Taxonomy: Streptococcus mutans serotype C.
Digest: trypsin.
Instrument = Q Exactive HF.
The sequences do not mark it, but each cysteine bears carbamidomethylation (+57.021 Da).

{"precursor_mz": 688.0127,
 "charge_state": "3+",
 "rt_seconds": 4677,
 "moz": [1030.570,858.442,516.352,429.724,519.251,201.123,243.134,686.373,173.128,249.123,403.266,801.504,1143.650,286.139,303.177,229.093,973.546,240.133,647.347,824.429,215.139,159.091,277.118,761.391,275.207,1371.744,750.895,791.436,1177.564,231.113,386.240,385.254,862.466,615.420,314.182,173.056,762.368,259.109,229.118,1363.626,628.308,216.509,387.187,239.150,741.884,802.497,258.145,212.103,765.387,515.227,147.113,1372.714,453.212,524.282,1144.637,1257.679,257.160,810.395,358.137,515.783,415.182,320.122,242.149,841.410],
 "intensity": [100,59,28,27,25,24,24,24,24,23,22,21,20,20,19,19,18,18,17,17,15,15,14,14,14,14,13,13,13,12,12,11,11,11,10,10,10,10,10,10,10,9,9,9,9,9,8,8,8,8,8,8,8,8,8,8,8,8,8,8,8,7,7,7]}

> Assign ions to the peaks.
147.113 y(1) +K, 275.207 y(2) +K, 403.266 y(3) +Q, 516.352 y(4) +I, 615.420 y(5) +V, 801.504 y(6) +W, 973.546 y(8) +GD, 1030.570 y(9) +G, 515.783 y(9)^2, 1143.650 y(10) +I, 1371.744 y(13) +GGN, 686.373 y(13)^2, 750.895 y(14)^2 +E, 824.429 y(15)^2 +F, 173.056 b(2) +GD, 286.139 b(3) +I, 415.182 b(4) +E, 385.254 y(3)-18, 386.240 y(3)-17, 741.884 y(14)-18^2, 258.145 a(3), 387.187 a(4), 215.139 internal-IE-28, 229.093 internal-GGN, 229.118 internal-DI, 242.149 internal-IQ, 243.134 internal-IE, 249.123 internal-EF-28, 257.160 internal-QK, 259.109 internal-EF-18, 277.118 internal-EF, 358.137 internal-EGGN, 159.091 Imm-W

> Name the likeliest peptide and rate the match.
1) GDIEFEGGNIGGDWVIQKK, 0.99
Probable co-eluting peptide: VTTDQNHFSGGTSIEQLKQWFGDPNKSEQR (5+, m/z 687.73): 201.123 b(2), 303.177 y(2), 519.251 y(4), 647.347 y(5), 761.391 y(6), 858.442 y(7), 1177.564 y(10)